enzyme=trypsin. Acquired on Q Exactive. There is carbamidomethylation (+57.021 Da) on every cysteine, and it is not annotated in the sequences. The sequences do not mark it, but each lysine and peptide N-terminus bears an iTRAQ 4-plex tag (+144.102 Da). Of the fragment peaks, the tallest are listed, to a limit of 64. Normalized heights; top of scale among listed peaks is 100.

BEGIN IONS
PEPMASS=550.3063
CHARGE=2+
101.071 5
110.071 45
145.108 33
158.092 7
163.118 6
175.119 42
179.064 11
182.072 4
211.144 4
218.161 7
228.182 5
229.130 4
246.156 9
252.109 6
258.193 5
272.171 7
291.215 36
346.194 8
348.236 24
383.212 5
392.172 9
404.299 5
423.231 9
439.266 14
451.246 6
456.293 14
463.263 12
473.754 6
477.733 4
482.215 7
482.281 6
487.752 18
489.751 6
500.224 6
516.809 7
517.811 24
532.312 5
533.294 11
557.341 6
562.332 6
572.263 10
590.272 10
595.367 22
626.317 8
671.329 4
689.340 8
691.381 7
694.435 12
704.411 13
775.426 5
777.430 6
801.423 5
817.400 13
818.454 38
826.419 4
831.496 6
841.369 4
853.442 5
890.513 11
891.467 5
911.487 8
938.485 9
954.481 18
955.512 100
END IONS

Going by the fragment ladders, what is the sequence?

Precursor: m/z 550.3063; charge: 2+; neutral mass: 1098.598 Da.

y fragments, read from the C-terminus, starting with one water and one proton (19.018):
y1 175.119: +156.101 = R
y2 246.156: +71.037 = A
y4 456.293: +210.137 = a mass that would fit L/I + P
y5 557.341: +101.048 = T
y6 704.411: +147.070 = F
y7 818.454: +114.043 = N
What is left from the last y ion to MH+: 281.15 = H with the terminal +144.10

Combined: HNFT(210.137 Da)AR. These steps give only the mass of each gap.

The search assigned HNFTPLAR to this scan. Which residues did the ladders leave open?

Gap 210.137 -> PL (210.137)
Whole peptide: calculated 1098.606 Da, measured 1098.598.

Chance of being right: 90%
Fragment ions: 175.119 -> y_1, 246.156 -> y_2, 456.293 -> y_4, 557.341 -> y_5, 704.411 -> y_6, 818.454 -> y_7, 158.092 -> y_1-NH3, 229.130 -> y_2-NH3, 439.266 -> y_4-NH3, 801.423 -> y_7-NH3, 626.317 -> b_4-H2O, 110.071 -> immonium H, 145.108 -> whole tag